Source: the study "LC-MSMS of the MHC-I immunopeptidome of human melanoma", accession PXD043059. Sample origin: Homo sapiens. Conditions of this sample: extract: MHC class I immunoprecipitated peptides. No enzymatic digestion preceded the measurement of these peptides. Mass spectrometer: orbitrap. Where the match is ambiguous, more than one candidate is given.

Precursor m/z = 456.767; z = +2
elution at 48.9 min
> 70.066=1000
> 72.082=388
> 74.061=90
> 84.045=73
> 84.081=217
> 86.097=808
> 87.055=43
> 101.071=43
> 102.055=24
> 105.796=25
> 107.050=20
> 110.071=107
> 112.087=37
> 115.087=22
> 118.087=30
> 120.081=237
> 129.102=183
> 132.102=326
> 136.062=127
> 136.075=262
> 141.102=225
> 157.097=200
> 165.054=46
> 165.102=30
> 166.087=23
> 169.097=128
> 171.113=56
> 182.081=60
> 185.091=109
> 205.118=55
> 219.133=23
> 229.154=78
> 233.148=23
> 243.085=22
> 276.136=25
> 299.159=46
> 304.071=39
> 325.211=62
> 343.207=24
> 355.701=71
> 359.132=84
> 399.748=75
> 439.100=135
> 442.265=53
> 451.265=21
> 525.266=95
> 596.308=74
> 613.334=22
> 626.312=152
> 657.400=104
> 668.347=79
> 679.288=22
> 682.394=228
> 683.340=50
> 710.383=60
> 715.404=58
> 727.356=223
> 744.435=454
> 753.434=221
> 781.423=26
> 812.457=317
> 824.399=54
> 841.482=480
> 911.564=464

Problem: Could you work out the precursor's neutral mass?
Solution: The value is 911.519 Da, the product of (m/z − 1.00728) and 2.

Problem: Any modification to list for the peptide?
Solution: None to report.

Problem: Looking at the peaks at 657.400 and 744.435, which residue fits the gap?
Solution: The spacing comes out at 87.035. That corresponds to serine (S), residue mass 87.032.

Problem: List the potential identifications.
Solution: APSARQGIL (firm, 98%)

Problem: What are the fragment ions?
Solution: 70.066 (immonium P), 84.045 (immonium Q-NH3), 86.097 (immonium L/I), 101.071 (immonium Q), 112.087 (immonium R-NH3), 132.102 (y1), 141.102 (a2), 157.097 (PS-CO internal), 169.097 (b2), 171.113 (GI internal), 185.091 (PS internal), 657.400 (y6), 668.347 (b7), 744.435 (y7), 753.434 (a8), 781.423 (b8), 841.482 (y8)

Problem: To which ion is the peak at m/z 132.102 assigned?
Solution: m/z 132.102 represents y1, namely the last residue (L), charge 1+.